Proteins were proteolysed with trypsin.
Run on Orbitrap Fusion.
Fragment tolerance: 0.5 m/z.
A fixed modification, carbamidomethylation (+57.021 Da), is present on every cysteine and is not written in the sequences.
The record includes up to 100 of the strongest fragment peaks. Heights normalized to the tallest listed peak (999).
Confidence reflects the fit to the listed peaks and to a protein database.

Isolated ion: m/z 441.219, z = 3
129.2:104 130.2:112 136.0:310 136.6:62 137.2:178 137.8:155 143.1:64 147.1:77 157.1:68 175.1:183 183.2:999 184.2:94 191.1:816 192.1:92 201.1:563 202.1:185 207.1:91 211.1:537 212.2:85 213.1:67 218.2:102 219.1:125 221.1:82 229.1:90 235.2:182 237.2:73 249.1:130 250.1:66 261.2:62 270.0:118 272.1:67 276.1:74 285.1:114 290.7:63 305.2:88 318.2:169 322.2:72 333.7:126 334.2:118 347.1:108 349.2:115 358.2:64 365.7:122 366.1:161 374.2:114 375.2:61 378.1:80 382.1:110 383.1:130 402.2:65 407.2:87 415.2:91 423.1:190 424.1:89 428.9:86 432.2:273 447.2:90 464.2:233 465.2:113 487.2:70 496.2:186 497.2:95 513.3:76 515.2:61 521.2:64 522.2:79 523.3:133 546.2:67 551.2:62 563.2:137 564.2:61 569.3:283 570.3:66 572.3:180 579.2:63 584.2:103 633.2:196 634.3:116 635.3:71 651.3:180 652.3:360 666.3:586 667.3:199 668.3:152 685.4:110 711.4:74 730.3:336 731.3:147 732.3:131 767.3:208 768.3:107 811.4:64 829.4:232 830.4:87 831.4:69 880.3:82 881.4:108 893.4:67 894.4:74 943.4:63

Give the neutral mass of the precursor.
The calculation (m/z − 1.00728) × 3 returns 1320.635 Da.

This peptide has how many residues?
It contains 11 residues.

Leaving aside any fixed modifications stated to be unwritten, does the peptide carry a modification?
Yes, report oxidation on M8.

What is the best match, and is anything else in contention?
{"AFPLYPHM[Oxidation]MAK": "high, 98%"}

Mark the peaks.
191.1 [a2+]; 201.1 [b2-H2O+ or y2-NH3+]; 730.3 [y6+]; 136.0 [Y immonium]; 633.2 [y5+]; 496.2 [y4+]; 731.3 [y6+ M+1]; 219.1 [b2+]; 365.7 [y6++]; 349.2 [y3+]; 218.2 [y2+]; 447.2 [y7++]; 147.1 [y1+]; 487.2 [b8++]; 893.4 [y7+]

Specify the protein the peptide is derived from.
Serine hydroxymethyltransferase (glyA, Q111H1), residues 410 to 420.

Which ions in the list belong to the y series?
y1, y2, y3, y4, y5, y6 and y7.

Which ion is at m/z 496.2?
That's y4+ at m/z 496.2, in other words the last 4 residues (MMAK), charge 1+.